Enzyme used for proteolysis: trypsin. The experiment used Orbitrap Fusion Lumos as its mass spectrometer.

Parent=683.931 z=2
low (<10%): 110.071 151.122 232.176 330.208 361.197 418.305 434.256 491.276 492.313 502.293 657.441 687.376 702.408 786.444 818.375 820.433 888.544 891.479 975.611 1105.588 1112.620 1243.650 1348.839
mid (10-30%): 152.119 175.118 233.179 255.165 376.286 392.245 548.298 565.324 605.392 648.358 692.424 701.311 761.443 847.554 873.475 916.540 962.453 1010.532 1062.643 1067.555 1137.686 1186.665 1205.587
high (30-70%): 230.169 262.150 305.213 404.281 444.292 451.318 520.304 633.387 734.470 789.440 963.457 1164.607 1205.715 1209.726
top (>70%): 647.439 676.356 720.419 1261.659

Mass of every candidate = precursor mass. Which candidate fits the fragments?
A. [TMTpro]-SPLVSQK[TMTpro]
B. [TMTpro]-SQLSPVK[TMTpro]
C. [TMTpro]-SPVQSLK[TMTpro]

B fits best.

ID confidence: 99%
Fragment matches: {"y3": 647.44, "b4": 720.42, "y4": 734.47, "b3": 633.39, "y1": 451.32, "b2": 520.30, "cleaved tag": 305.21, "b1": 392.25, "b6": 916.54, "y5": 847.55, "a3": 605.39, "a4": 692.42, "b4-H2O": 702.41, "y6": 975.61, "b2-H2O": 502.29, "a2": 492.31, "a6": 888.54}